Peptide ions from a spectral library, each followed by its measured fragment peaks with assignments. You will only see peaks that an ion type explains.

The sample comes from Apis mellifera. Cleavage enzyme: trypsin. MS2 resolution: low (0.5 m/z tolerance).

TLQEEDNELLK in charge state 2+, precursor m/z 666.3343
86.1 [281] imm(L/I) / 129.1 [368] y1-H2O / 147.1 [222] y1
187.1 [578] a2 / 215.1 [1000] b2 / 242.1 [116] y2-H2O
260.1 [77] y2 / 343.2 [122] b3 / 472.2 [205] b4
502.3 [443] y4 / 583.3 [139] b5-H2O / 599.3 [165] y5-NH3
600.3 [75] y5-NH3 isotope / 616.3 [765] y5 / 617.3 [135] y5 isotope
860.5 [631] y7 / 861.5 [165] y7 isotope / 971.5 [168] y8-H2O
1117.6 [112] y9
Conf.: probable, 95%